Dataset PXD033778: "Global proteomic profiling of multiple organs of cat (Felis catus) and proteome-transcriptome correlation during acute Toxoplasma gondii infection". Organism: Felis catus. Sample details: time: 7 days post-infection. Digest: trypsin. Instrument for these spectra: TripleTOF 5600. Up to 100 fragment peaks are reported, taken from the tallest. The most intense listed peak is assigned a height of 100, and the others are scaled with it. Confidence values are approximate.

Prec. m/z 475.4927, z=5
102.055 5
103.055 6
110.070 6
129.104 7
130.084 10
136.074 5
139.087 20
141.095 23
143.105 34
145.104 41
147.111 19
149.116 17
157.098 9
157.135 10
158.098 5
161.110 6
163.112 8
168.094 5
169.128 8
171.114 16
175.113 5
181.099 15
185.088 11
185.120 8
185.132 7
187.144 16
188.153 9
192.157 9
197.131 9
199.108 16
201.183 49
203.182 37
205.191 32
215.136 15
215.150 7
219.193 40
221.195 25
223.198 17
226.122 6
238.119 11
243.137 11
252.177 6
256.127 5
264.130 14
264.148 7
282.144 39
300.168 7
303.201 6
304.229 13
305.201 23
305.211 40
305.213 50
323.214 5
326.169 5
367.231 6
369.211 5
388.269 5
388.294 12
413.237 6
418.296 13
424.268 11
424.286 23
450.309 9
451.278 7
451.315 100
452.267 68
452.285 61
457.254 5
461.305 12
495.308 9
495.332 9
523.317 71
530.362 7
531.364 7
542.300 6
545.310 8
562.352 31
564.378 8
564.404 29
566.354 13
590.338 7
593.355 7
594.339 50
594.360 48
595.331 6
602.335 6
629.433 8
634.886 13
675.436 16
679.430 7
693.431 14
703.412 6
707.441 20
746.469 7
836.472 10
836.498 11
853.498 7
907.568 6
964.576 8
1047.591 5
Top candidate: (itraq8)-FAALEK(itraq8)PTTLELK(itraq8)
How sure: confident, 99%
Could also be: none
Elemental formula: C89[13C]21H185N24[15N]3O29 | Theoretical neutral mass: 2372.4447 Da | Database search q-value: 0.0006 | Source protein: Spectrin beta chain (SPTB, A0ABI8ABE0) | Position in protein: 2065-2077 | Measured neutral mass: 2372.427 Da
Assigned peaks: 102.055: immonium E, 305.211: tag ion, 413.237: internal-PTTL, 424.286: a1+, 451.315: y1+, 452.285: b1+, 495.332: a2+, 523.317: b2+, 564.404: y2+, 566.354: a3+, 594.360: b3+, 634.886: b6++, 675.436: y3-H2O+, 693.431: y3+, 707.441: b4+, 746.469: internal-ALEK(itraq8), 836.472: b5+, 907.568: y5+